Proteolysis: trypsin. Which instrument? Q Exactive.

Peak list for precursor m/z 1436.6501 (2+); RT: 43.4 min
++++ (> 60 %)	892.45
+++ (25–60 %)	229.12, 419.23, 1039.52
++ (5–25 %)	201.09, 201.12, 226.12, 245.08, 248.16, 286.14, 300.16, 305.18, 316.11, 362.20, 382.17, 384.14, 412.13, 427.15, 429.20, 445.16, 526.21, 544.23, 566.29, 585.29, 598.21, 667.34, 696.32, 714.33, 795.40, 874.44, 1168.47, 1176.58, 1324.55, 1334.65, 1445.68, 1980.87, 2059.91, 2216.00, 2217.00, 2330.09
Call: VEAEDLGVYYCFQGSHFPYTFGGGTK (99%)
Modifications: none | Theoretical neutral mass: 2871.2850 Da | Observed mass: 2871.286 Da | Order not fixed by the main ion series: V1-E2, Y9-Y19, T25-K26
Peak annotations:
ion	m/z
y2	248.16
y3	305.18
y4	362.20
y5	419.23
y6	566.29
y7	667.34
y18	2059.91
y20	2216.00
b2	229.12
b3	300.16
b4	429.20
b5	544.23
b7	714.33
b5-H2O	526.21
b7-H2O	696.32
a2	201.12
int EA	201.09
int ED	245.08
int DLG	286.14
int AED	316.11
int EAED	445.16
y20 M+1	2217.00